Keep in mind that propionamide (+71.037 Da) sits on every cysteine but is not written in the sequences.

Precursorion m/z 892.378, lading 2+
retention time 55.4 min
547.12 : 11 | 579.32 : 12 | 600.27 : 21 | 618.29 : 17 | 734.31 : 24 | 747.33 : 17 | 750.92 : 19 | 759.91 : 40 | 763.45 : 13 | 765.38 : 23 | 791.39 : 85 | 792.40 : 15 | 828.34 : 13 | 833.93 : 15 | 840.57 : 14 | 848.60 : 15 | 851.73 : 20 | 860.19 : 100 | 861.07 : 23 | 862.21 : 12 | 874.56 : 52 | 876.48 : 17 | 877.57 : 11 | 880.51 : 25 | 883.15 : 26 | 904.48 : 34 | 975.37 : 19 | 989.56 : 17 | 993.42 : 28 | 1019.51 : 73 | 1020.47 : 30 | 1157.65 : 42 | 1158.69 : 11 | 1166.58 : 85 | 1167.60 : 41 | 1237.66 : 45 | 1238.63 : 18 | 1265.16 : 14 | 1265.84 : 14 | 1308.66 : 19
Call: SGSEDAAFDLGNM(ox)YYK
Confidence: confident, 99%
Elemental formula: C77H110N18O29S; Monoisotopic mass: 1782.7407 Da; Cleavages seen: 7 of 15; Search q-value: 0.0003; Residues the ladder does not order: S1-D5, N12-K16
What each peak is: 547.12: b6, 600.27: b7-H2O, 618.29: b7, 734.31: y5, 747.33: b8-H2O, 765.38: b8, 791.39: y6, 792.40: y6 13C, 880.51: b9, 904.48: y7, 975.37: b10-H2O, 993.42: b10, 1019.51: y8, 1020.47: y8 13C, 1166.58: y9, 1167.60: y9 13C, 1237.66: y10, 1238.63: y10 13C, 1308.66: y11

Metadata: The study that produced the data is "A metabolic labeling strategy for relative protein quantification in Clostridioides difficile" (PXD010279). Organism: Clostridioides difficile 630. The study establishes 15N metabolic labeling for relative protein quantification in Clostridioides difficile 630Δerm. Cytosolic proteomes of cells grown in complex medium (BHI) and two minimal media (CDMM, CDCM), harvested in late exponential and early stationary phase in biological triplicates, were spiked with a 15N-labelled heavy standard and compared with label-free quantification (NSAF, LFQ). The sample: strain: 630Δerm; material: cells; extract: cytosolic protein fraction; medium: brain heart infusion (BHI) complex medium; time: late exponential phase; internal standard: 15N-labelled cells grown on 15N-CDCM. Enzyme: trypsin. Instrument and fragmentation method: LTQ Orbitrap Velos, CID. MS2 resolution: low (0.5 m/z tolerance).